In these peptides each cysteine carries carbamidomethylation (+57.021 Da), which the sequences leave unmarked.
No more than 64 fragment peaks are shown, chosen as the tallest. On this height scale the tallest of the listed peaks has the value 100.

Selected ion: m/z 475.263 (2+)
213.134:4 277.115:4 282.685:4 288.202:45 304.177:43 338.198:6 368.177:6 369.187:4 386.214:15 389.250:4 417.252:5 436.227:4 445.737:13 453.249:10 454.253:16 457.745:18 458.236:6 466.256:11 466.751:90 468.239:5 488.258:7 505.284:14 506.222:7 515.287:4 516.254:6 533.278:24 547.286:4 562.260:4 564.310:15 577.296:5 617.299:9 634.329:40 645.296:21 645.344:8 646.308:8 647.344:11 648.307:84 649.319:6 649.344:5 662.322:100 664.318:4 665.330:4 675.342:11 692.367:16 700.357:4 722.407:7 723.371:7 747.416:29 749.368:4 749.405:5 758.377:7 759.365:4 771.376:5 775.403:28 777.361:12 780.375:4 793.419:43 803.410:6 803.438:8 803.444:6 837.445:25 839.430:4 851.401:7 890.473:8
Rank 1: RTQFELR
Assignment confidence: near certain, 99%
Close rivals: none found
PTMs: none; Theoretical neutral mass: 948.5141 Da; Cleavages seen: 6 of 6; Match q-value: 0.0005
Explained peaks: {"288.202": "y2+", "564.310": "y4+", "692.367": "y5+", "793.419": "y6+", "386.214": "b3+", "533.278": "b4+", "662.322": "b5+", "775.403": "b6+", "547.286": "y4-NH3+", "675.342": "y5-NH3+", "369.187": "b3-NH3+", "516.254": "b4-NH3+", "645.296": "b5-NH3+", "758.377": "b6-NH3+", "505.284": "a4+", "634.329": "a5+", "747.416": "a6+", "466.256": "p-H2O++", "466.751": "p-NH3++", "277.115": "internal FE", "506.222": "internal TQFE"}

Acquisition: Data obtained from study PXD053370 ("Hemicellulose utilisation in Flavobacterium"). Material from Flavobacterium sp. F52 was analysed. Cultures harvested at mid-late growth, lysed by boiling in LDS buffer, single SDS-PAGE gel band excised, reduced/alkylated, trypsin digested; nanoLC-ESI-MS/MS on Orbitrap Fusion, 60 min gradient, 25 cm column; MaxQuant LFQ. Experimental condition: strain: DSM2064 (UW101); material: whole cells; medium: minimal A medium with xyloglucan. Digestion: trypsin. Spectra were acquired on Orbitrap Fusion.